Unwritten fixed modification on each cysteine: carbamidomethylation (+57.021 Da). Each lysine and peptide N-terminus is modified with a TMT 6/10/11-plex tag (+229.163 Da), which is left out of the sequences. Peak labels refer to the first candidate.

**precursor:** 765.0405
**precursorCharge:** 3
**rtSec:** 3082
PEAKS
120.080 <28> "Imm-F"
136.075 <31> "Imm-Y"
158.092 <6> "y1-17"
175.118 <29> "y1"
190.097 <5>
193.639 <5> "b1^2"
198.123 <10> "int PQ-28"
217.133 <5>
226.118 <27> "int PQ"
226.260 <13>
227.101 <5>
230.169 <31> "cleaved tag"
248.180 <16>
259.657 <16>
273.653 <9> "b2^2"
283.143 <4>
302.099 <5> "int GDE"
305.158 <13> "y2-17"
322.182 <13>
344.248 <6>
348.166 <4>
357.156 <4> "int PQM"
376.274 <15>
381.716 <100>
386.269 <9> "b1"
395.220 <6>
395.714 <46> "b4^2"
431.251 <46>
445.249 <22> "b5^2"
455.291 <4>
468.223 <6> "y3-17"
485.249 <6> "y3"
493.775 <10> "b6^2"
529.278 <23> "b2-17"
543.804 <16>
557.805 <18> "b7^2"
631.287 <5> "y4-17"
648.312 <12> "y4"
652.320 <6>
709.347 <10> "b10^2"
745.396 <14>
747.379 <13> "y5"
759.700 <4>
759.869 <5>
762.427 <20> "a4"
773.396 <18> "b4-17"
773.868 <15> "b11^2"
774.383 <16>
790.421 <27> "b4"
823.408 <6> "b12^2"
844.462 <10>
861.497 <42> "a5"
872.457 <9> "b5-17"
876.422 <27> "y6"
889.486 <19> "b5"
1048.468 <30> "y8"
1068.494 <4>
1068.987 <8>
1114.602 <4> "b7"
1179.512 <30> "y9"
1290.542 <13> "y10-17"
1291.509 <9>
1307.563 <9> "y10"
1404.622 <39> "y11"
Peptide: RCPFVPQMGDEVYYFR (99%)
Mods: only the fixed ones; Molecular formula: C102[13C]4H154N25[15N]O27S2; Bonds covered: 12 of 15; Protein: PH-interacting protein (PHIP, Q8WWQ0); Protein positions: 953-968; Protein's organism: Homo sapiens; Order taken from the database: P3-F4, G9-D10, Y14-F15

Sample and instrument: The origin of the sample is Homo sapiens. Experimental condition: strain: SaOS-2; material: osteosarcoma cells; tmt mix: MST4 overexpression and empty vector control, three replicates each. Proteins were digested with trypsin. Spectra were acquired by HCD fragmentation; the instrument was Orbitrap Fusion.